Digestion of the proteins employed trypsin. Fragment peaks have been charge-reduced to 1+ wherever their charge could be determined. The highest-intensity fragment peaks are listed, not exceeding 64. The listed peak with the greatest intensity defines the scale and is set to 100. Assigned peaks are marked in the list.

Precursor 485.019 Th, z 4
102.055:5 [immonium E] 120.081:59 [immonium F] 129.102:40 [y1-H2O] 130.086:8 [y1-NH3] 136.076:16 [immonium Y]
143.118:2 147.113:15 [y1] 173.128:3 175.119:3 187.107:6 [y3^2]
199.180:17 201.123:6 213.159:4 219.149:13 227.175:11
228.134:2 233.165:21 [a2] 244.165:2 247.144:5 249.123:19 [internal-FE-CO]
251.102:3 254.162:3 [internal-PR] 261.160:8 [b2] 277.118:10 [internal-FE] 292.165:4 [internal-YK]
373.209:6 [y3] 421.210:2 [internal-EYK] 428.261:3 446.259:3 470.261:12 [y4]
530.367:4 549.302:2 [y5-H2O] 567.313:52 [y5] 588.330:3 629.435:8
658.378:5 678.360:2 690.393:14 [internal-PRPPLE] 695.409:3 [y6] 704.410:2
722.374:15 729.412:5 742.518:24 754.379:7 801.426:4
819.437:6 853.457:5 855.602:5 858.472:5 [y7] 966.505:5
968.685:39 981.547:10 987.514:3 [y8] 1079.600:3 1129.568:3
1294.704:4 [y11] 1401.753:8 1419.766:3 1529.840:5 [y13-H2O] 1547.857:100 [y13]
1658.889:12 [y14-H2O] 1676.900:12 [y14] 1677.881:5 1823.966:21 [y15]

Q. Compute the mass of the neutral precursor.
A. 1936.047 Da, which is the difference m/z − 1.00728 multiplied by 4.

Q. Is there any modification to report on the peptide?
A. No, nothing to report.

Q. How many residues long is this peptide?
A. It contains 16 residues.

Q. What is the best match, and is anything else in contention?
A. LFEPRPPLEYKPPPEK - 0.99

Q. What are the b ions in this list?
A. b2.